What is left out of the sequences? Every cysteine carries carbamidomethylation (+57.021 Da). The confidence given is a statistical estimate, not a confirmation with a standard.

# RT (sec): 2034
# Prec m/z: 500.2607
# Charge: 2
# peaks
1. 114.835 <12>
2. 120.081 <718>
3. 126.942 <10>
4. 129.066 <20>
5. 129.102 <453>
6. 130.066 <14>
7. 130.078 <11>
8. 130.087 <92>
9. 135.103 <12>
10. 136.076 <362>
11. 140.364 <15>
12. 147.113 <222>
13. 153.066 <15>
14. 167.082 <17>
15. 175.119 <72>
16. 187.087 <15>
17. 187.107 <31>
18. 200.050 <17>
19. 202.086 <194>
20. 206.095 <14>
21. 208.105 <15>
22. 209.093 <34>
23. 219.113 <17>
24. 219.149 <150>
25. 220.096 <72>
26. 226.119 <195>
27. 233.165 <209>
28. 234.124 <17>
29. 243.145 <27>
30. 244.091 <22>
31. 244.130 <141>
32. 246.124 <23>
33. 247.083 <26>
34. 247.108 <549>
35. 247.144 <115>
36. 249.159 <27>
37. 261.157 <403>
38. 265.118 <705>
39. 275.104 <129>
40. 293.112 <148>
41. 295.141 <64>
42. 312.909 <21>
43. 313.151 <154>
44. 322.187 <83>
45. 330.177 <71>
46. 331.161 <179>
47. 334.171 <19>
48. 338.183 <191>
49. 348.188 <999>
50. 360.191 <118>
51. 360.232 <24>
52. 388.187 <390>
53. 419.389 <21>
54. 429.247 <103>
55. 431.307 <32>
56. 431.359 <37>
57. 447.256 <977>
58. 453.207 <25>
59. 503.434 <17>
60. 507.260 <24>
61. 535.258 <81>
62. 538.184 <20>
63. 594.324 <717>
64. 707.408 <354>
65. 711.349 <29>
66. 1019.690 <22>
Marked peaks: y1 +K 147.113, y2 +N 261.157, y3 +S 348.188, y4 +V 447.256, y5 +F 594.324, y6 +L 707.408, b2 +Q(+0.98)Y 293.112, y1-H2O 129.102, y1-NH3 130.087, y2-H2O 243.145, y2-NH3 244.130, y3-H2O 330.177, y3-NH3 331.161, y4-H2O 429.247, b2-H2O 275.104, b3-H2O 388.187, b4-H2O 535.258, a2 265.118, int. VS 187.107, int. FV-CO 219.149, int. FV 247.144, imm(F) 120.081, imm(Y) 136.076
Call: Q(+0.98)YLFVSNK
Conf.: very high
Mods: deamidation on Q1 | Theoretical neutral mass: 998.5073 Da | Matched intensity: 75% | Protein: Conserved oligomeric Golgi complex subunit 3 (COG3, Q96JB2) | Position in protein: 161-168 | Species: Homo sapiens | Neutral mass: 998.507 Da | Order not fixed by the main ion series: Q1-Y2

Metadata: The sample analysed here came from Homo sapiens. The protease here was trypsin. Frag. method: HCD.